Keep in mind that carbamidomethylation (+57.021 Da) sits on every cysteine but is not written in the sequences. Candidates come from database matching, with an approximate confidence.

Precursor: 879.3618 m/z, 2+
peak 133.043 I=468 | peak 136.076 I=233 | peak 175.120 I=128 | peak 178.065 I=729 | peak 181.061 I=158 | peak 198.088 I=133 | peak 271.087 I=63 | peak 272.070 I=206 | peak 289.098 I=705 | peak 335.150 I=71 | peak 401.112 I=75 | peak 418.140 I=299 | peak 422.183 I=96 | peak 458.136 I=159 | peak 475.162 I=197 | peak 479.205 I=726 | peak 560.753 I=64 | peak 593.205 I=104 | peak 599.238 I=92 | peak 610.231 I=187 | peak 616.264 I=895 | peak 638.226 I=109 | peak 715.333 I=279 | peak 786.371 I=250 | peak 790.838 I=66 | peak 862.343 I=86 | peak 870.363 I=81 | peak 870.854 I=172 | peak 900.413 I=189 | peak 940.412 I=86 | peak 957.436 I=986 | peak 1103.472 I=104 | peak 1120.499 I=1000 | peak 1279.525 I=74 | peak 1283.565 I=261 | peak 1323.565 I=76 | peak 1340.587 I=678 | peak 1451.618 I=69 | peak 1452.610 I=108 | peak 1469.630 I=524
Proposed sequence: CQEGYYGNAVHGSCR - secure, 99%
Elemental formula: C71H104N24O25S2 | Theoretical neutral mass: 1756.7046 Da | Precursor mass error: +2.5 ppm | Share of listed intensity explained: 89% | Backbone bonds with an ion: 13 of 14 | Organism: Homo sapiens | Precursor neutral mass: 1756.709 Da | Stretches of unproven order: C1-Q2
Fragment assignments:
133.04  a1
136.08  imm Y
175.12  y1
271.09  b2-H2O
272.07  b2-NH3
289.10  b2
335.15  y2
401.11  b3-NH3
418.14  b3
422.18  y3
458.14  b4-NH3
475.16  b4
479.21  y4
560.75  y10²⁺
599.24  y5-NH3
610.23  a5
616.26  y5
638.23  b5
715.33  y6
786.37  y7
790.84  y14-NH3²⁺
870.36  parent-H2O²⁺
870.85  parent-NH3²⁺
900.41  y8
940.41  y9-NH3
957.44  y9
1103.47  y10-NH3
1120.50  y10
1279.53  b11
1283.57  y11
1323.57  y12-NH3
1340.59  y12
1451.62  y13-H2O
1452.61  y13-NH3
1469.63  y13

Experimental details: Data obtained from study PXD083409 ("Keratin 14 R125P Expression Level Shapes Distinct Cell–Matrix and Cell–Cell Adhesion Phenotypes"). Sample from Homo sapiens. Protein cleavage by trypsin. Measured on Q Exactive HF.